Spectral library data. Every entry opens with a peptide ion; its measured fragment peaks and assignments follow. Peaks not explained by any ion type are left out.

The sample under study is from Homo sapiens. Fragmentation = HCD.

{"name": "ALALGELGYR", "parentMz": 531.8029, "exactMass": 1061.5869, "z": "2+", "Mz": [102.056, 136.076, 157.134, 158.093, 171.113, 175.119, 185.129, 242.151, 256.166, 300.156, 321.155, 338.184, 371.194, 378.178, 395.204, 491.262, 508.289, 637.332, 677.328, 694.353, 807.437, 878.474], "rel": [3, 6, 72, 2, 2, 11, 70, 3, 37, 3, 2, 1, 2, 4, 10, 3, 21, 11, 2, 100, 50, 87], "ion": ["imm E", "imm Y", "a2", "y1-NH3", "int. LG", "y1", "b2", "int. ALG", "b3", "int. LGE", "y2-NH3", "y2", "int. ALGE", "y3-NH3", "y3", "y4-NH3", "y4", "y5", "y6-NH3", "y6", "y7", "y8"]}
ID confidence: 0.99

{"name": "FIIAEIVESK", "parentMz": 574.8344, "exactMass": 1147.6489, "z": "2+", "Mz": [120.082, 129.103, 130.087, 147.114, 157.135, 185.130, 201.088, 201.125, 213.161, 216.136, 229.120, 233.166, 234.146, 261.161, 314.173, 345.178, 363.190, 413.244, 462.259, 704.394, 775.424, 888.509], "rel": [94, 36, 16, 22, 12, 9, 4, 14, 3, 3, 8, 100, 18, 34, 15, 15, 5, 3, 11, 14, 23, 33], "ion": ["imm F", "y1-H2O", "y1-NH3", "y1", "int. IA-CO", "int. IA", "int. AE", "int. VE-CO", "int. IV", "y2-H2O", "int. VE", "a2", "y2", "b2", "int. IAE", "y3-H2O", "y3", "int. AEIV", "y4", "y6", "y7", "y8"]}
ID confidence: 0.99

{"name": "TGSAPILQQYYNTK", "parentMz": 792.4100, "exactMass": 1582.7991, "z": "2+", "Mz": [129.103, 130.087, 131.082, 136.076, 147.114, 159.077, 183.150, 211.145, 228.099, 242.152, 246.110, 248.161, 299.137, 324.230, 345.178, 362.205, 525.271, 688.336, 799.366, 816.391, 927.422, 944.453, 1170.623, 1267.678], "rel": [37, 11, 10, 19, 26, 48, 66, 52, 100, 6, 28, 9, 27, 20, 10, 11, 19, 30, 10, 9, 23, 19, 7, 28], "ion": ["y1-H2O", "y1-NH3", "a2", "imm Y", "y1", "b2", "int. PI-CO", "int. PI", "b3-H2O", "int. LQ", "b3", "y2", "b4-H2O", "int. PIL", "y3-NH3", "y3", "y4", "y5", "y6-NH3", "y6", "y7-NH3", "y7", "y9", "y10"]}
ID confidence: 0.99

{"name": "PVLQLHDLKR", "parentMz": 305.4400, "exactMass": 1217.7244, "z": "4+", "Mz": [110.071, 112.087, 143.597, 157.108, 158.092, 169.133, 175.118, 197.128, 200.139, 208.652, 214.154, 223.154, 242.149, 251.149, 253.092, 285.201, 286.186, 292.199, 303.212, 310.211, 334.694, 341.217, 355.233, 366.176, 391.236, 402.223, 416.296, 438.271, 446.262, 446.754, 492.291, 494.232, 514.301, 531.323, 551.353, 668.382, 781.461], "rel": [40, 3, 4, 4, 6, 75, 78, 38, 4, 74, 3, 4, 14, 14, 34, 4, 14, 3, 100, 11, 24, 4, 3, 22, 4, 4, 18, 8, 4, 10, 4, 3, 3, 24, 3, 9, 4], "ion": ["imm H", "imm R-NH3", "y2-NH3(2+)", "y1-H2O", "y1-NH3", "a2", "y1", "b2", "y3-NH3(2+)", "y3(2+)", "int. LQ-CO", "int. LH-CO", "int. LQ", "int. LH", "int. HD", "y2-H2O", "y2-NH3", "b3-H2O", "y2", "b3", "y5(2+)", "int. VLQ", "int. LQL", "int. LHD", "y6(2+)", "b7(2+)", "y3", "b4", "y7-H2O(2+)", "y7-NH3(2+)", "int. LQLH", "int. QLHD", "y4-NH3", "y4", "b5", "y5", "y6"]}
ID confidence: 0.90